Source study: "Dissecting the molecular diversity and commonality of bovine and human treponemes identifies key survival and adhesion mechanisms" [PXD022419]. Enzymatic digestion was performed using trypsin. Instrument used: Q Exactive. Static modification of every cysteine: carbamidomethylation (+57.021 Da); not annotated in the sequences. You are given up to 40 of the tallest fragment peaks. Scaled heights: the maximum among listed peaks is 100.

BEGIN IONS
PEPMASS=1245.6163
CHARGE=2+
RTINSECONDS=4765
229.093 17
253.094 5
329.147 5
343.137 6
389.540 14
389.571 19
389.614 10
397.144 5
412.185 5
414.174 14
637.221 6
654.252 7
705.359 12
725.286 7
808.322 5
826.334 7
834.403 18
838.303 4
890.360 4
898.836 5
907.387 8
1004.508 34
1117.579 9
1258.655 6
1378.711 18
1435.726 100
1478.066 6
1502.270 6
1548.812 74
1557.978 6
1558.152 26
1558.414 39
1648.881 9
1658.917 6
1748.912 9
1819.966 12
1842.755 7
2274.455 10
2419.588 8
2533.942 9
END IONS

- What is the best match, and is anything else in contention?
  NNNAQEATVIGGGFIGLEMAENLK (confidence 99%)

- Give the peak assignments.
  b2 at 229.093, AQE internal at 329.147, b3 at 343.137, b4-NH3 at 397.144, b4 at 414.174, b6-NH3 at 654.252, y6 at 705.359, b7-NH3 at 725.286, b8-NH3 at 826.334, y7 at 834.403, y9 at 1004.508, y13 at 1378.711, y14 at 1435.726, y15 at 1548.812, y17 at 1748.912, y18 at 1819.966

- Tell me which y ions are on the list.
  y6, y7, y9, y13, y14, y15, y17 and y18.

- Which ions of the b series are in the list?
  b2, b3 and b4.

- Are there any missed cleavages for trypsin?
  No missed sites.

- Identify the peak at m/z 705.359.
  m/z 705.359 corresponds to y6, i.e. the last 6 residues (MAENLK), charge 1+.